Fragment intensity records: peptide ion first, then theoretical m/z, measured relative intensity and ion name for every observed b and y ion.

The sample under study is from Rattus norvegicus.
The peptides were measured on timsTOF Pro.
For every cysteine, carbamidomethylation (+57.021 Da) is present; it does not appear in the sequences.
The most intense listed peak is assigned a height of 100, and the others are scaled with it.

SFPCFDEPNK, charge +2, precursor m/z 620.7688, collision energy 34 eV
358.208 Th, 94 y3
487.251 Th, 48 y4
602.278 Th, 100 y5
749.346 Th, 83 y6
909.377 Th, 71 y7
1006.430 Th, 53 y8

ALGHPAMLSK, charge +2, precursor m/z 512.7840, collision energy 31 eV
242.150 Th, 77 b3
347.229 Th, 13 y3
379.209 Th, 41 b4
476.262 Th, 14 b5
478.269 Th, 57 y4
547.299 Th, 53 b6
549.307 Th, 48 y5
646.359 Th, 100 y6
678.339 Th, 51 b7
783.418 Th, 49 y7
791.423 Th, 26 b8
840.440 Th, 50 y8

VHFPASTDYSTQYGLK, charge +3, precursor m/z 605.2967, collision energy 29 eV
317.218 Th, 44 y3
384.203 Th, 70 b3
480.282 Th, 87 y4
552.293 Th, 55 b5
608.340 Th, 39 y5
709.388 Th, 62 y6
740.373 Th, 50 b7
796.420 Th, 100 y7
855.400 Th, 52 b8
959.483 Th, 46 y8
1018.463 Th, 40 b9
1074.510 Th, 86 y9

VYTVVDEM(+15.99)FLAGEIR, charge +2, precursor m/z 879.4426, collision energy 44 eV
364.187 Th, 67 b3
417.246 Th, 47 y3
463.255 Th, 83 b4
474.267 Th, 59 y4
545.304 Th, 81 y5
562.324 Th, 65 b5
658.388 Th, 71 y6
677.350 Th, 59 b6
805.457 Th, 100 y7
806.393 Th, 82 b7
952.492 Th, 61 y8
953.428 Th, 21 b8
1081.535 Th, 34 y9
1196.562 Th, 52 y10
1295.630 Th, 13 y11

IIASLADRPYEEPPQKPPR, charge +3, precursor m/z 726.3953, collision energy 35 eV
227.175 Th, 67 b2
298.213 Th, 85 b3
385.245 Th, 92 b4
410.245 Th, 41 y7^2+
615.330 Th, 76 b11^2+
679.851 Th, 60 b12^2+
747.397 Th, 73 y12^2+
804.910 Th, 58 y13^2+
819.484 Th, 58 y7
840.429 Th, 100 y14^2+
840.933 Th, 93 b15^2+
896.971 Th, 99 y15^2+
940.487 Th, 56 y16^2+
976.005 Th, 94 y17^2+
1032.547 Th, 35 y18^2+
1229.652 Th, 43 b11

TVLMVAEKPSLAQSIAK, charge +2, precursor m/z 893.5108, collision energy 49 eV
314.207 Th, 64 b3
445.248 Th, 87 b4
544.316 Th, 74 b5
617.362 Th, 63 y6
817.478 Th, 100 y8
914.531 Th, 59 y9
1042.625 Th, 40 y10
1171.668 Th, 10 y11
1242.705 Th, 24 y12

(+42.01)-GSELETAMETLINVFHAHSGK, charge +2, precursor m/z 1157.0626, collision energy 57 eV
291.166 Th, 49 y3
316.114 Th, 74 b3
429.198 Th, 91 b4
499.262 Th, 77 y5
558.241 Th, 10 b5
659.288 Th, 79 b6
730.325 Th, 100 b7
783.390 Th, 20 y7
861.366 Th, 59 b8
882.458 Th, 10 y8
996.501 Th, 32 y9
1091.456 Th, 48 b10
1109.585 Th, 43 y10
1204.540 Th, 37 b11
1452.759 Th, 29 y13